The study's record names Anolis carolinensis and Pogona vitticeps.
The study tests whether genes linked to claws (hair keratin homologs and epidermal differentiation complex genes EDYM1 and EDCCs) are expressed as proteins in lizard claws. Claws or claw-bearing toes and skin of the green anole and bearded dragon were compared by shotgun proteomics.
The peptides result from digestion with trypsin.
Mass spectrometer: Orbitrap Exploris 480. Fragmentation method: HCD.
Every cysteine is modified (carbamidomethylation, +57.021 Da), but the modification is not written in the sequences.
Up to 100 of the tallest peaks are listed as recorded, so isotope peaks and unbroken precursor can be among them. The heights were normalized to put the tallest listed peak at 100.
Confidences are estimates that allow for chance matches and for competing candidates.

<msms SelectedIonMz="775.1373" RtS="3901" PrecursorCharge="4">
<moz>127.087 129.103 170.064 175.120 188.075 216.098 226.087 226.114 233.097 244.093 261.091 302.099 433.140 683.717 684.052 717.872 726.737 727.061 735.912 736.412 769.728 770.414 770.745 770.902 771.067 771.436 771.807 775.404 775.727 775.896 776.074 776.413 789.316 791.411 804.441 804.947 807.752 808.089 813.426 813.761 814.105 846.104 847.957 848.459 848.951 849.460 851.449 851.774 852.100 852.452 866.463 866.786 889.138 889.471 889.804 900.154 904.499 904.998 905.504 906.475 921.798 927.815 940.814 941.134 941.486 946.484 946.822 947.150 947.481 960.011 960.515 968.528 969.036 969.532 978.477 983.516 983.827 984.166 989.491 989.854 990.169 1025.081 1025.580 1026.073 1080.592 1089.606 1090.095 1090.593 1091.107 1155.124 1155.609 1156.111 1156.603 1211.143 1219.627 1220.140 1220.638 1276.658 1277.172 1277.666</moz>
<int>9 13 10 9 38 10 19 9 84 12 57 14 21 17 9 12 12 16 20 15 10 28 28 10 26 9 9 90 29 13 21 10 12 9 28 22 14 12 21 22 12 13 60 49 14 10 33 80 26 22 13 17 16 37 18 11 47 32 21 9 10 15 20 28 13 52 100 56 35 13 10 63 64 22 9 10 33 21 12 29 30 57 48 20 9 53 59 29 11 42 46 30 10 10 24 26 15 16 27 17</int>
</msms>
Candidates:
- MEGDLNEMEIQLSHANRQAAESQKLVR, probability 0.99
Mods: none
Chemical formula: C127H213N41O45S2
Theoretical neutral mass: 3096.5081 Da
Precursor error: +3.9 ppm
Share of listed intensity explained: 56%
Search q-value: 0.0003
Ion assignments: 175.120 y1; 216.098 internal-SQ; 233.097 a2; 244.093 internal-NE; 261.091 b2; 302.099 internal-EGD; 433.140 b4; 683.717 y18+++; 684.052 y18+++ isotope; 726.737 y19+++; 735.912 y13++; 736.412 y13++ isotope; 770.414 y20+++; 770.745 y20+++ isotope; 789.316 b7; 804.441 y14++; 804.947 y14++ isotope; 813.426 y21+++; 813.761 y21+++ isotope; 847.957 y15++; 848.459 y15++ isotope; 851.449 y22+++; 889.138 y23+++; 889.471 y23+++ isotope; 889.804 y23+++ 2nd isotope; 904.499 y16++; 904.998 y16++ isotope; 905.504 y16++ 2nd isotope; 946.484 y25+++; 946.822 y25+++ isotope; 947.150 y25+++ 2nd isotope; 947.481 y25+++ 3rd isotope; 960.011 y17-NH3++; 960.515 y17-NH3++ isotope; 968.528 y17++; 969.036 y17++ isotope; 969.532 y17++ 2nd isotope; 989.491 y26+++; 1025.081 y18++; 1025.580 y18++ isotope; 1026.073 y18++ 2nd isotope; 1080.592 y19-H2O++; 1089.606 y19++; 1155.124 y20++; 1219.627 y21++; 1276.658 y22++